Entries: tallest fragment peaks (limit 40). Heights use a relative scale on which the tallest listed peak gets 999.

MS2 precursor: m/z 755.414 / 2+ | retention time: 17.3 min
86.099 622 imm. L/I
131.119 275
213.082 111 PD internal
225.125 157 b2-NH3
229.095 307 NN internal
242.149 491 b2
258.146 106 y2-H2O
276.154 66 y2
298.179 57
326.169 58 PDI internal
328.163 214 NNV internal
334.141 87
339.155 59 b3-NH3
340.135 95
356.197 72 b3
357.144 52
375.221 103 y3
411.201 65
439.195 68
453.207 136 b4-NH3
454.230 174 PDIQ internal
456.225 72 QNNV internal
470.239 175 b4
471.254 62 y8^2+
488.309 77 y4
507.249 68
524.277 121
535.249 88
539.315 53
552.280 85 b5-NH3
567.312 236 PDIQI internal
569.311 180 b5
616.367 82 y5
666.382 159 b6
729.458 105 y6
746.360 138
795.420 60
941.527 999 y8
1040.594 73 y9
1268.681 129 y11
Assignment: LQNNVPDIQIVEK (prob. 99%)
PTMs: none | Molecular formula: C66H112N18O22 | Monoisotopic mass: 1508.8199 Da | Matched intensity: 81% | Backbone bonds with an ion: 10 of 12 | Species: Apis mellifera | Neutral mass: 1508.813 Da | Peptide ends: one end was not made by the enzyme

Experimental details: Sample species: Apis mellifera. Sample details: material: sperm; time: adult male, 2-3 weeks after emergence; method: MudPIT, strong cation exchange then C18, Agilent QTOF. enzyme=trypsin.